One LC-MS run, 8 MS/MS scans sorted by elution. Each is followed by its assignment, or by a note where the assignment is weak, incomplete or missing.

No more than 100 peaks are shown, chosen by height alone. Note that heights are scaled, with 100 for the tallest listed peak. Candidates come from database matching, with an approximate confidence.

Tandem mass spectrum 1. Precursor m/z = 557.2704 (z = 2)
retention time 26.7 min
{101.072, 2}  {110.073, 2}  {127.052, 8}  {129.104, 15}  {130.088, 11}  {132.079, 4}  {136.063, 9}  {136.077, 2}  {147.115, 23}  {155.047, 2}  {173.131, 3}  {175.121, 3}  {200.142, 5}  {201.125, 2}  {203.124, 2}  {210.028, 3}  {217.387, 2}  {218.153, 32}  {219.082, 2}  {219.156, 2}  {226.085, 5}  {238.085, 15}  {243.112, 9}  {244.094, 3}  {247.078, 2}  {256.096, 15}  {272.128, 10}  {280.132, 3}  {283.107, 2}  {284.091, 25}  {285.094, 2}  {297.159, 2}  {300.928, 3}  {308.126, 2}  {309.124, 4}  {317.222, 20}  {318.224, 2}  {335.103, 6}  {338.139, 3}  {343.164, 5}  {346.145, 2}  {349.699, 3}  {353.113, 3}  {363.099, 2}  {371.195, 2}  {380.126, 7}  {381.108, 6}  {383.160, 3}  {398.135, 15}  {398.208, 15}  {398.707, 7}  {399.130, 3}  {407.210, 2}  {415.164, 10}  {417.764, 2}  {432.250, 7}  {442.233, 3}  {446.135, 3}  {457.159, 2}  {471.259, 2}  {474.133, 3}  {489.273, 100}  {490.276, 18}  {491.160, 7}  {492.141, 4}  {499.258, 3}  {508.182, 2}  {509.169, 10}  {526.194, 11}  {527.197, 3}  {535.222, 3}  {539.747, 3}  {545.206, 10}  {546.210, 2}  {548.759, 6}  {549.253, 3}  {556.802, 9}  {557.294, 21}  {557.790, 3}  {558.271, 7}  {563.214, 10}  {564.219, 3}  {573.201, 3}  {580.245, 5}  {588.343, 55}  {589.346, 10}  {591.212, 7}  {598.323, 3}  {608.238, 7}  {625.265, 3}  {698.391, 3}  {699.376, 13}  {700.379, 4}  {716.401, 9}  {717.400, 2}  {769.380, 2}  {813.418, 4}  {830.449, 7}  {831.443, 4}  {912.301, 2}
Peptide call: N(-17.03)GENQVGDVAK 0.70
Peak annotations: y(5) (489.27) | y(6) (588.34) | y(2) (218.15) | b(3) (284.09) | y(1) (147.12) | y(3) (317.22) | y(5) isotope (490.28) | y(1)-H2O (129.10) | a(3) (256.10) | b(4) (398.14) | y(7)-NH3 (699.38) | y(1)-NH3 (130.09) | b(5) (526.19) | b(5)-NH3 (509.17) | y(6) isotope (589.35) | int VGD (272.13) | int NQ (243.11) | y(7) (716.40) | a(2) (127.05) | y(4) (432.25) | b(6)-NH3 (608.24) | b(4)-H2O (380.13) | y(8) (830.45) | b(4)-NH3 (381.11) | parent-NH3++ (548.76) | int EN-H2O (226.09) | int GDVA (343.16) | y(2)-H2O (200.14) | y(8)-NH3 (813.42) | y(7)-NH3 isotope (700.38) | y(7)-H2O (698.39) | y(7)-H2O++ (349.70) | b(6) (625.27) | int EN (244.09) | b(5) isotope (527.20) | y(2)-NH3 (201.13) | y(7) isotope (717.40) | b(2) (155.05) | b(3) isotope (285.09) | y(2) isotope (219.16) | b(5)-H2O (508.18) | imm. Q (101.07) | y(3) isotope (318.22) | int VGDV (371.20) | y(5)-H2O (471.26) | y(8)-NH3++ (407.21)

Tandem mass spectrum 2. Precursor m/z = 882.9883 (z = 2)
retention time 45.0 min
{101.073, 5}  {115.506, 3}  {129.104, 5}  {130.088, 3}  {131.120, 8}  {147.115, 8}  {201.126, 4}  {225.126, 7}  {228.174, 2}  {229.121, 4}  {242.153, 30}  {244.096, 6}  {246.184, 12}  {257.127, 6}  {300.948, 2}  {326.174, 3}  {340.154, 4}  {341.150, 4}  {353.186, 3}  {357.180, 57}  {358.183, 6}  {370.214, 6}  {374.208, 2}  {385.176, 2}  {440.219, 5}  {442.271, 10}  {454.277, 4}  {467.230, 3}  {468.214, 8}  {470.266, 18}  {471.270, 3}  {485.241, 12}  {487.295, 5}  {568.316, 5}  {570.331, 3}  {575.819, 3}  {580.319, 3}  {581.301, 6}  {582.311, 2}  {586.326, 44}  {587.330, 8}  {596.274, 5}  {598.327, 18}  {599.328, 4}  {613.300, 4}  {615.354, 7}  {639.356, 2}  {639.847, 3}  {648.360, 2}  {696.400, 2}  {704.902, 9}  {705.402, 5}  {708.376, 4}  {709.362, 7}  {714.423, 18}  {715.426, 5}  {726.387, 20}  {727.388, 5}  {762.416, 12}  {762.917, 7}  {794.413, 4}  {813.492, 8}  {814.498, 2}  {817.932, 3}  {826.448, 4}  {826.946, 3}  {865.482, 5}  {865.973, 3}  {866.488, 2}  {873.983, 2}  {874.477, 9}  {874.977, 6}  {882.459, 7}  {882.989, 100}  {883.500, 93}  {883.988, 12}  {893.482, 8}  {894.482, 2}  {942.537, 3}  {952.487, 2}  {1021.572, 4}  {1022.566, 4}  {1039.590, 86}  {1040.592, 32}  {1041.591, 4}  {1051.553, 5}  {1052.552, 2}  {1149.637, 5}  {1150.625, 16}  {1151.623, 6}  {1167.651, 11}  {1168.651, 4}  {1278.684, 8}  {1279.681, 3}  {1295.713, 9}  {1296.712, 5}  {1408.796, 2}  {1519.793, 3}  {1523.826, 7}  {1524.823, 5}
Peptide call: LQDLQQPEVKPNEVK 0.99
Precursor mass error: +11.5 ppm
Cleavages seen: 12 of 14
Peak annotations: parent++ (882.99) | y(9) (1039.59) | b(3) (357.18) | y(5) (586.33) | y(9) isotope (1040.59) | b(2) (242.15) | b(6) (726.39) | b(5) (598.33) | y(6) (714.42) | b(4) (470.27) | y(10)-NH3 (1150.63) | y(13)++ (762.42) | int QDLQ (485.24) | y(2) (246.18) | y(10) (1167.65) | a(4) (442.27) | parent-NH3++ (874.48) | y(12)++ (704.90) | y(11) (1295.71) | y(5) isotope (587.33) | y(7) (813.49) | y(1) (147.12) | y(11)-NH3 (1278.68) | y(13) (1523.83) | y(13)++ isotope (762.92) | b(2)-NH3 (225.13) | b(6)-NH3 (709.36) | parent-NH3++ isotope (874.98) | b(3) isotope (358.18) | int QQ (257.13) | y(10)-NH3 isotope (1151.62) | b(5)-NH3 (581.30) | int LQQ (370.21) | int QD (244.10) | y(5)-H2O (568.32) | b(6) isotope (727.39) | y(1)-H2O (129.10) | b(9) (1051.55) | y(13) isotope (1524.82) | y(6) isotope (715.43) | y(11) isotope (1296.71) | int PNEV (440.22) | y(12)++ isotope (705.40) | y(10)-H2O (1149.64) | imm. Q (101.07) | y(10) isotope (1168.65) | int DL (229.12) | b(5) isotope (599.33) | y(14)++ (826.45) | y(9)-H2O (1021.57) | b(3)-NH3 (340.15) | int PNE (341.15) | int DL-CO (201.13) | b(6)-H2O (708.38) | y(9) 2nd isotope (1041.59) | y(11)-NH3++ (639.85) | y(11)-NH3 isotope (1279.68) | y(8) (942.54) | b(4) isotope (471.27) | y(1)-NH3 (130.09) | int PEV (326.17) | y(10)-NH3++ (575.82) | y(14)-NH3++ (817.93) | a(5) (570.33) | b(5)-H2O (580.32) | b(13) (1519.79) | y(14)++ isotope (826.95) | y(12) (1408.80) | b(8) (952.49) | parent-H2O++ (873.98) | y(2)-H2O (228.17) | y(11)-H2O++ (639.36) | y(11)++ (648.36) | y(7) isotope (814.50) | b(9) isotope (1052.55)

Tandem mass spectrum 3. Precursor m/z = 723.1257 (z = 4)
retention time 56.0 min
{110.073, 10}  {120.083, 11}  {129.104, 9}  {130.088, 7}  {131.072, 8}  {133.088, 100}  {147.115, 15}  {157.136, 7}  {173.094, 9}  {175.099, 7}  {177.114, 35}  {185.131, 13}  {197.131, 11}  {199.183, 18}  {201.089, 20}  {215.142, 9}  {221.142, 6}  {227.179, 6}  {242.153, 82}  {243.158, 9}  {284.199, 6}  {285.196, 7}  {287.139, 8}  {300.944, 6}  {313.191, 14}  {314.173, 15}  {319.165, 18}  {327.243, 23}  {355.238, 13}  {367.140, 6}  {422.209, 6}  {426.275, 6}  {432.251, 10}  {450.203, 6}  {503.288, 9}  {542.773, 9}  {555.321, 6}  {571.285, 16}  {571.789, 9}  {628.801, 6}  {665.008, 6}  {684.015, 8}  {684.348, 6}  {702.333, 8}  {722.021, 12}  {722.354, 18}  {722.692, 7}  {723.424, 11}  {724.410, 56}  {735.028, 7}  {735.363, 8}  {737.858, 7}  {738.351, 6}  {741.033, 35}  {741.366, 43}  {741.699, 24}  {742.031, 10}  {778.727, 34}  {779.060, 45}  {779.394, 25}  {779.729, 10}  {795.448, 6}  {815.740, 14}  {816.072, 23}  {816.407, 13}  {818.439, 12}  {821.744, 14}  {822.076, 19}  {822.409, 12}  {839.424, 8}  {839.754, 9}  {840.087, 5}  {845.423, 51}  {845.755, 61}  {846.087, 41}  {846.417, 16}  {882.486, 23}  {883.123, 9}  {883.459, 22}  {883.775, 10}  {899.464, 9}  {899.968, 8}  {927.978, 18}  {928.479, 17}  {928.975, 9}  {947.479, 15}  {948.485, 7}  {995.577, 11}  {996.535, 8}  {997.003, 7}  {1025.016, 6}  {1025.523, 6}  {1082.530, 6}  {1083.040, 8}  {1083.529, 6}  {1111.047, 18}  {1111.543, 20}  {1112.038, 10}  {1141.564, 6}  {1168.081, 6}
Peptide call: AGLIAEIGN(+0.98)GHGPILAFDGHEDTVALGDK with an M+1 precursor 0.90
Cleavages seen: 20 of 28
Peak annotations: b(3) (242.15) | y(25)+++ isotope (845.76) | y(25)+++ (845.42) | y(23)+++ isotope (779.06) | y(22)+++ isotope (741.37) | y(25)+++ 2nd isotope (846.09) | y(22)+++ (741.03) | y(23)+++ (778.73) | y(23)+++ 2nd isotope (779.39) | y(22)+++ 2nd isotope (741.70) | a(4) (327.24) | y(26)+++ isotope (883.46) | y(22)++ isotope (1111.54) | int AE (201.09) | y(24)+++ isotope (822.08) | y(22)++ (1111.05) | y(18)++ (927.98) | y(3) (319.17) | int LI-CO (199.18) | y(18)++ isotope (928.48) | y(11)++ (571.29) | y(25)+++ 3rd isotope (846.42) | y(9) (947.48) | y(1) (147.12) | int IAE (314.17) | y(24)+++ (821.74) | int IA (185.13) | b(4) (355.24) | y(8) (818.44) | y(24)+++ 2nd isotope (822.41) | imm. F (120.08) | y(22)++ 2nd isotope (1112.04) | y(4) (432.25) | imm. H (110.07) | y(23)+++ 3rd isotope (779.73) | y(22)+++ 3rd isotope (742.03) | y(11)++ isotope (571.79) | y(1)-H2O (129.10) | y(5) (503.29) | y(17)++ (899.46) | b(3) isotope (243.16) | y(26)+++ (883.12) | y(10)++ (542.77) | y(18)++ 2nd isotope (928.98) | int AE-CO (173.09) | y(17)++ isotope (899.97) | y(13)++ (702.33) | y(21)++ isotope (1083.04) | y(9) isotope (948.49) | int IA-CO (157.14) | y(14)++ (737.86) | y(1)-NH3 (130.09) | y(20)++ (1025.02) | y(21)++ (1082.53) | int LI (227.18) | y(11) (1141.56) | y(20)++ isotope (1025.52) | int GLI (284.20) | y(12)++ (628.80) | int GN(+0.98)GH (367.14) | b(5) (426.28) | b(6) (555.32)

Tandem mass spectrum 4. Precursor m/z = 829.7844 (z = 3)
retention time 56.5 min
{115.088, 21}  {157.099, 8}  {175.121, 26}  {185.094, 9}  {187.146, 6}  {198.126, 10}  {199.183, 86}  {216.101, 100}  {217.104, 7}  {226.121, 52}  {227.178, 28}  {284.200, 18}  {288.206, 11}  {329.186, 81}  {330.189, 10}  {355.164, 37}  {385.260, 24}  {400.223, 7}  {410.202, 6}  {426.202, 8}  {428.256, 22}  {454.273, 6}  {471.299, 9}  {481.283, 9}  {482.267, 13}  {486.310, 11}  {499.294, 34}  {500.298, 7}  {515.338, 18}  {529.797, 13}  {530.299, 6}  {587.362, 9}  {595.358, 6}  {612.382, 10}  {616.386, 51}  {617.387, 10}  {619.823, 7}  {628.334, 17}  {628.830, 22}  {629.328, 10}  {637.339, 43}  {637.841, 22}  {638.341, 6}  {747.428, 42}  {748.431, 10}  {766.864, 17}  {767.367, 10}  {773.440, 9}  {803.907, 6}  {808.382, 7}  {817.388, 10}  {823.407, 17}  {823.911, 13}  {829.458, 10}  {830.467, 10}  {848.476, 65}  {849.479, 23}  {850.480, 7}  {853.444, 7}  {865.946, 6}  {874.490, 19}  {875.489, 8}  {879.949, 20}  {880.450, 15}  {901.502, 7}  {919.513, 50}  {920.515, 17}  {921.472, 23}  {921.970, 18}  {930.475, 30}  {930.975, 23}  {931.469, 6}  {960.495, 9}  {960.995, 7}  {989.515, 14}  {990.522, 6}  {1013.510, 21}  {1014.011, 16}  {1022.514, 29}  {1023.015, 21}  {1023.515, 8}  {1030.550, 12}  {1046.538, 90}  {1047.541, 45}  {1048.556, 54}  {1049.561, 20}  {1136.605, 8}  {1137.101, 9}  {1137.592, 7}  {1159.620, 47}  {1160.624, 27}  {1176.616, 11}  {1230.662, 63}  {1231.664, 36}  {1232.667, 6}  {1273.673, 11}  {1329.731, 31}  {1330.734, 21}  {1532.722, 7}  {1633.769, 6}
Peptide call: ITPAAIDVVASAGFDPEYGARPIR with an M+1 precursor 0.90
Cleavages seen: 9 of 23
Peak annotations: y(1) (175.12) | y(3) (385.26) | a(3) (284.20) | y(9)++ (529.80) | y(2) (288.21) | y(22)++ isotope (1137.10) | y(18)++ (960.50) | y(22)++ (1136.61) | y(18)++ isotope (961.00) | y(16)++ (853.44) | b(5) (454.27) | y(9)++ isotope (530.30) | y(15)++ (803.91) | a(2) (187.15)

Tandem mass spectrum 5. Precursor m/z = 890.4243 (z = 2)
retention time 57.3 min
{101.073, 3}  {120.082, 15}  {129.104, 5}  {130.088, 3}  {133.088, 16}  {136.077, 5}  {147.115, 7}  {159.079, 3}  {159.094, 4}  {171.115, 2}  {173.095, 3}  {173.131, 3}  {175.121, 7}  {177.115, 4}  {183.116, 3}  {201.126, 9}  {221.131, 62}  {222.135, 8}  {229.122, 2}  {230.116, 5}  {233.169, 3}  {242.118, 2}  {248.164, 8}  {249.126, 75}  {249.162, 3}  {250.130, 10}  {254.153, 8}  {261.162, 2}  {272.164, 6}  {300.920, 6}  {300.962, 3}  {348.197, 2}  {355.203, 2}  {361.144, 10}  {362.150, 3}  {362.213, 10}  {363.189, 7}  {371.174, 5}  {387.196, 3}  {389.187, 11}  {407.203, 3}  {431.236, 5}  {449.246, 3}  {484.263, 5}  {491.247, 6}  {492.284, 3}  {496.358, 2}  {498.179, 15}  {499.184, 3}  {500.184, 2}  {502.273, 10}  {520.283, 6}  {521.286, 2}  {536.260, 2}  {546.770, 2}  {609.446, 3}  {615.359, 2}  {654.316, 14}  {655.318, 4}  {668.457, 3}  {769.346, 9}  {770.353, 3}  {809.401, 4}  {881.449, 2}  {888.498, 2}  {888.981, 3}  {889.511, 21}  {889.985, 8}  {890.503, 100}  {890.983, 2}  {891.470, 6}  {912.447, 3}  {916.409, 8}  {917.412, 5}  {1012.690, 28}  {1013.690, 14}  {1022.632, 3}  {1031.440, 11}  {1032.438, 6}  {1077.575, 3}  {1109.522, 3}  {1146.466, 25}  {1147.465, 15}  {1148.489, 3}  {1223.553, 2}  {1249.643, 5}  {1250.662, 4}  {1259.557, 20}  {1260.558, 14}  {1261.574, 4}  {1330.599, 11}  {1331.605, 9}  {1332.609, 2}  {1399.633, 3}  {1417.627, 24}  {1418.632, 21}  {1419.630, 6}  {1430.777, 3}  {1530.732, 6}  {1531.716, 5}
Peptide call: TFISALDDFDYQDTK with an M+1 precursor 0.99
Cleavages seen: 13 of 14
Peak annotations: b(2) (249.13) | a(2) (221.13) | y(9) (1146.47) | y(12) (1417.63) | y(12) isotope (1418.63) | y(10) (1259.56) | y(9) isotope (1147.47) | imm. F (120.08) | y(5) (654.32) | y(10) isotope (1260.56) | y(8) (1031.44) | y(11) (1330.60) | b(5)-H2O (502.27) | b(2) isotope (250.13) | b(3) (362.21) | int IS (201.13) | y(11) isotope (1331.61) | y(6) (769.35) | y(7) (916.41) | y(2) (248.16) | a(2) isotope (222.14) | int ISA-H2O (254.15) | y(3) (363.19) | y(1) (147.12) | y(4) (491.25) | b(5) (520.28) | y(12) 2nd isotope (1419.63) | y(8) isotope (1032.44) | y(13) (1530.73) | int ISA (272.16) | y(1)-H2O (129.10) | y(7) isotope (917.41) | b(4)-H2O (431.24) | imm. Y (136.08) | y(5) isotope (655.32) | imm. Q (101.07) | y(6) isotope (770.35) | int IS-H2O (183.12) | b(4) (449.25) | int SA (159.08) | int IS-CO (173.13) | int FI-CO (233.17) | y(1)-NH3 (130.09) | a(5) (492.28) | b(12)-NH3 (1399.63) | y(11) 2nd isotope (1332.61) | b(6)-H2O (615.36) | int LD (229.12) | int FI (261.16) | b(5) isotope (521.29) | int FIS (348.20)

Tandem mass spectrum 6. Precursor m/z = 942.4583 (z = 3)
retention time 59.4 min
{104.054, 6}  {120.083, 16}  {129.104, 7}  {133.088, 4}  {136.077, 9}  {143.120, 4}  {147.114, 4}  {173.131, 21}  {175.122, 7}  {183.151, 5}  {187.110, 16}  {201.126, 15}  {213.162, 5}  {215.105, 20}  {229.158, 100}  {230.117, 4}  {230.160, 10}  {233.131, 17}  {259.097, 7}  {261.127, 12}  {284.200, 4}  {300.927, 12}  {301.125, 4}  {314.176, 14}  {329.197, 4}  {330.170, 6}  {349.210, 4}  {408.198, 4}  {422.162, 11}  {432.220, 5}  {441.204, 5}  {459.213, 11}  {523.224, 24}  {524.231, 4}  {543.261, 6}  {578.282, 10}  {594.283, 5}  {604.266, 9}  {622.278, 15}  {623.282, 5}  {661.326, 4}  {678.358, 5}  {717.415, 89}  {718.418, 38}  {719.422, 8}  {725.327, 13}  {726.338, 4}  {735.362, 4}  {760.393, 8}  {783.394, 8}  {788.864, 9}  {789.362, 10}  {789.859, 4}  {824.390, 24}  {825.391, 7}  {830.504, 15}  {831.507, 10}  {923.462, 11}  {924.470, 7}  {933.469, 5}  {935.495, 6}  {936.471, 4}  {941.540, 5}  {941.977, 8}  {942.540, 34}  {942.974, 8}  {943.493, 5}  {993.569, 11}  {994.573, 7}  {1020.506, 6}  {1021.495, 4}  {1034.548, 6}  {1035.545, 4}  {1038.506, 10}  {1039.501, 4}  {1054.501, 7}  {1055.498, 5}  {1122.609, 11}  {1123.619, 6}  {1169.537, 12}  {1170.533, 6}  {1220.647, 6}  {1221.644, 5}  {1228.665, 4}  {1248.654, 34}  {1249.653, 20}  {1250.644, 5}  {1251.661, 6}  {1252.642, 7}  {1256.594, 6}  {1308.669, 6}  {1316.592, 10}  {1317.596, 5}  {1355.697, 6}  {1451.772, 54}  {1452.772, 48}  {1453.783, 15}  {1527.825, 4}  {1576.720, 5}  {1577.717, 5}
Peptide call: DVVFANHPGTPLPYFDMVVM(+15.99)NDTTK with an M+1 precursor 0.99
Cleavages seen: 14 of 24
Peak annotations: b(12) (1248.65) | y(7) (824.39) | int PYFD (523.22) | b(2) (215.11) | b(12) isotope (1249.65) | a(2) (187.11) | imm. F (120.08) | b(3) (314.18) | y(6) (725.33) | y(10) (1169.54) | y(8) (923.46) | y(13)++ isotope (789.36) | y(5) (578.28) | y(11) (1316.59) | b(10) (1038.51) | imm. Y (136.08) | y(13)++ (788.86) | y(7)-CH4SO (760.39) | b(7) (783.39) | y(8) isotope (924.47) | y(7) isotope (825.39) | y(9) (1054.50) | y(1)-H2O (129.10) | a(12) (1220.65) | b(10)-H2O (1020.51) | imm. M (104.05) | y(10) isotope (1170.53) | a(12) isotope (1221.64) | y(13) (1576.72) | y(9) isotope (1055.50) | y(11) isotope (1317.60) | y(13) isotope (1577.72) | y(1) (147.11) | y(18)++ (1021.50) | y(3) (349.21) | b(10) isotope (1039.50) | y(6)-CH4SO (661.33) | y(13)++ 2nd isotope (789.86) | int PYFD isotope (524.23) | int PYF (408.20)

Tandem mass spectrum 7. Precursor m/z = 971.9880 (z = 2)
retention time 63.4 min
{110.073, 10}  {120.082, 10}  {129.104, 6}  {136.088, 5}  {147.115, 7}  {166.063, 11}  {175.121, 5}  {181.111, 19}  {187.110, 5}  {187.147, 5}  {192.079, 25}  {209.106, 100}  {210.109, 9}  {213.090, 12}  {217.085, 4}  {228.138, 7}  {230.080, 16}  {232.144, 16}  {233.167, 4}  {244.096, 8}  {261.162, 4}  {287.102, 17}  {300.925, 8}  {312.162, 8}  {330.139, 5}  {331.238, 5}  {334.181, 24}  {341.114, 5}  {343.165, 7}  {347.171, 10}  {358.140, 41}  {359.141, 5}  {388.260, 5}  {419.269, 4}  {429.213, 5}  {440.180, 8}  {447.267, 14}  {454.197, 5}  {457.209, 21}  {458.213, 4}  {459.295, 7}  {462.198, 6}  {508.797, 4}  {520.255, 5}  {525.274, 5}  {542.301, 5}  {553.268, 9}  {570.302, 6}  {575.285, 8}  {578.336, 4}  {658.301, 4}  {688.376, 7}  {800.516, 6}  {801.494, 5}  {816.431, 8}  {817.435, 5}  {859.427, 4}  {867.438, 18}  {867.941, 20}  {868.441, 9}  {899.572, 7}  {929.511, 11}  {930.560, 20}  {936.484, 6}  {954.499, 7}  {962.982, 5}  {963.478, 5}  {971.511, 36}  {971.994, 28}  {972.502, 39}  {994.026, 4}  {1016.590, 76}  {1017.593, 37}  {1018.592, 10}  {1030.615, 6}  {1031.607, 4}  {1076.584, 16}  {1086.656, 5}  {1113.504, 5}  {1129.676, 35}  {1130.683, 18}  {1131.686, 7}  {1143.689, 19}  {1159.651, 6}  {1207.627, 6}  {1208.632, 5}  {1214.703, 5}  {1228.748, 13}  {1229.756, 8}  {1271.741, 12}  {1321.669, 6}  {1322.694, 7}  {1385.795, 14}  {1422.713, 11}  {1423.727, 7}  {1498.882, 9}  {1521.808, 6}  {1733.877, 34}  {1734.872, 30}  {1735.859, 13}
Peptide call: AHPDVTNMFLQILDDGR with an M+1 precursor 0.99
Cleavages seen: 14 of 16
Peak annotations: b(2) (209.11) | y(15) (1733.88) | y(15) isotope (1734.87) | y(15)++ isotope (867.94) | a(2) (181.11) | y(15)++ (867.44) | y(2) (232.14) | y(9) (1076.58) | y(8) (929.51) | y(12) (1422.71) | imm. F (120.08) | y(3) (347.17) | imm. H (110.07) | b(2) isotope (210.11) | y(15)++ 2nd isotope (868.44) | y(5) (575.29) | y(7) (816.43) | y(12) isotope (1423.73) | y(6) (688.38) | y(11) (1321.67) | y(4) (462.20) | y(13) (1521.81) | y(10) (1207.63) | b(5) (520.26) | parent-NH3++ (962.98) | y(1) (175.12) | y(7) isotope (817.44) | y(10) isotope (1208.63) | parent-NH3++ isotope (963.48)

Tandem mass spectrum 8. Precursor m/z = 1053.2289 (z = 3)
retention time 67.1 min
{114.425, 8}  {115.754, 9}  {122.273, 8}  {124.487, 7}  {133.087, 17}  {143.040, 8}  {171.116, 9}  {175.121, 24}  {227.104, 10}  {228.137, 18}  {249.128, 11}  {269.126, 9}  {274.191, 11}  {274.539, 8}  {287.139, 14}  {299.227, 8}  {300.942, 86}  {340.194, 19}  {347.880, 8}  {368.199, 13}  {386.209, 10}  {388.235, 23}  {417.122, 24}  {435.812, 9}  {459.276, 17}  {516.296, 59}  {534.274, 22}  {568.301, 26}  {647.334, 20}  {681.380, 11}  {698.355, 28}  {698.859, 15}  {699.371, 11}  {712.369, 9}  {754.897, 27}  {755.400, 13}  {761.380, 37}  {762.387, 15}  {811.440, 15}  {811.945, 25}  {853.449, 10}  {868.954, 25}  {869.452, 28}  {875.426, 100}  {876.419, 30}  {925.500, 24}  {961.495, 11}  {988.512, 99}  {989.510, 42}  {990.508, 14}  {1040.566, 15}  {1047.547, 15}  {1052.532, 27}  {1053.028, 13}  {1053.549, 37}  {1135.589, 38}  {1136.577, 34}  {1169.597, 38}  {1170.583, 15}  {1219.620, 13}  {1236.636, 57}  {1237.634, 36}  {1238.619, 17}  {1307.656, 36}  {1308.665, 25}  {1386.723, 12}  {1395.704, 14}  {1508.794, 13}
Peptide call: GQTVIENAAREPEIIDIATFLNNMGANVR with an M+1 precursor 0.99
Cleavages seen: 20 of 28
Peak annotations: y(8) (875.43) | y(9) (988.51) | y(5) (516.30) | y(11) (1236.64) | y(9) isotope (989.51) | y(10) (1135.59) | b(11) (1169.60) | y(7) (761.38) | y(11) isotope (1237.63) | y(12) (1307.66) | b(13)++ (698.36) | b(16)++ isotope (869.45) | b(14)++ (754.90) | y(10)++ (568.30) | b(16)++ (868.95) | b(15)++ isotope (811.95) | y(12) isotope (1308.67) | y(1) (175.12) | b(17)++ (925.50) | y(3) (388.24) | y(6) (647.33) | int PEI (340.19) | int LN (228.14) | y(4) (459.28) | b(15)++ (811.44) | b(13)++ isotope (698.86) | b(10) (1040.57) | y(7) isotope (762.39) | b(13) (1395.70) | y(9) 2nd isotope (990.51) | b(3) (287.14) | b(14)++ isotope (755.40) | b(4)-H2O (368.20) | b(14) (1508.79) | int TF (249.13) | y(2) (274.19) | int EP (227.10) | b(4) (386.21) | b(3)-H2O (269.13)

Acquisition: Experimental condition: material: bacterial cells; medium: meat simulation medium; time: exponential growth phase. The proteins were cleaved with trypsin. The instrument was Q Exactive HF-X, and the fragmentation method was HCD.